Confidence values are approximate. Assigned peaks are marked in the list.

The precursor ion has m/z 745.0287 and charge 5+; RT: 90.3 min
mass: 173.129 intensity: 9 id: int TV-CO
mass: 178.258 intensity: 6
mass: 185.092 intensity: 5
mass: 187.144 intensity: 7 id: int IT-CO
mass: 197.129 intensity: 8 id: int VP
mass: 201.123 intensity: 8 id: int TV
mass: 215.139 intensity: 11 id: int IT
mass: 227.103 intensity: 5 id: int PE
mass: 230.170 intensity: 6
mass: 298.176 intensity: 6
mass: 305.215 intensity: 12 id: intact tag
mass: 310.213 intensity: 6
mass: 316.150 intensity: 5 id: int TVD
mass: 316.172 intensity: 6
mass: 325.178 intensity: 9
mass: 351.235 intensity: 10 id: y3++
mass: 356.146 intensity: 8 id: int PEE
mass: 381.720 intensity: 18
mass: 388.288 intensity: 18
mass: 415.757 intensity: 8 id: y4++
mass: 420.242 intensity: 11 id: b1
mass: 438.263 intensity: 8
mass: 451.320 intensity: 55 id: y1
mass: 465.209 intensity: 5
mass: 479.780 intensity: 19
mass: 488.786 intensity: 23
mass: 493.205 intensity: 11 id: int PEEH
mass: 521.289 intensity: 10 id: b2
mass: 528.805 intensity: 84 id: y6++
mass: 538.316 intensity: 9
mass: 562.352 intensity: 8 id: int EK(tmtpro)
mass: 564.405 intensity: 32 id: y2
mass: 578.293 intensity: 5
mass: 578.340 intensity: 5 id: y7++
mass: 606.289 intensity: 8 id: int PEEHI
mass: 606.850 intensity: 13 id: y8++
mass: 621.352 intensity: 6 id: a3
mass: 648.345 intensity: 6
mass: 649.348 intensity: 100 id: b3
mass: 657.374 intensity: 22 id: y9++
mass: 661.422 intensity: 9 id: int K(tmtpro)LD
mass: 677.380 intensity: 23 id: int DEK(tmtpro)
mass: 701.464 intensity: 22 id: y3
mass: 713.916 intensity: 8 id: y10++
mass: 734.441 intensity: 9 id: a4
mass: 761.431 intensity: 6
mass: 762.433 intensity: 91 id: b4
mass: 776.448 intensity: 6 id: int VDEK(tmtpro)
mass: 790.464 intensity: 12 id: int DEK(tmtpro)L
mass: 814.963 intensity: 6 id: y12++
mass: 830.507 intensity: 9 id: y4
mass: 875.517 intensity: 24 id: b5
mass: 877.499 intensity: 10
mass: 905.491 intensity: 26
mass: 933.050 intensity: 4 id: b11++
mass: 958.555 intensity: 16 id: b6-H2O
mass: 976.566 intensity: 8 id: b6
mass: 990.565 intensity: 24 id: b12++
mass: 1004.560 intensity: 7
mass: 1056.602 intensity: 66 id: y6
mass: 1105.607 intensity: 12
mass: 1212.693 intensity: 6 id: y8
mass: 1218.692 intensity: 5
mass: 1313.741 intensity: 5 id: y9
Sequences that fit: {"(tmtpro)-DTQLITVDEK(tmtpro)LDITTLTGVPEEHIK(tmtpro)": "99%"}
Modifications: a TMTpro tag on the N-terminus, a TMTpro tag on K10 and a TMTpro tag on K25 | Molecular formula: C147[13C]21H281N33[15N]6O53 | Monoisotopic mass: 3720.1019 Da | Precursor mass error: +1.4 ppm | Share of listed intensity explained: 79% | Backbone bonds with an ion: 18 of 24 | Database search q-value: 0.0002 | Protein match: NADH dehydrogenase [ubiquinone] iron-sulfur protein 4, mitochondrial (Ndufs4, Q9CXZ1) | Organism: Mus musculus | Order taken from the database: V7-L11, P20-E21

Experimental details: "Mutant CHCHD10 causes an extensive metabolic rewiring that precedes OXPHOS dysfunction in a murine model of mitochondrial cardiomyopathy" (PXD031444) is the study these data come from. The origin of the sample is Mus musculus. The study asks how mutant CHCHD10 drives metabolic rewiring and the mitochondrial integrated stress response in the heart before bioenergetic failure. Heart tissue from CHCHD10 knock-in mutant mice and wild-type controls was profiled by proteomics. Experimental condition: material: heart. The digest was prepared with trypsin. Acquisition: HCD on Orbitrap Fusion Lumos.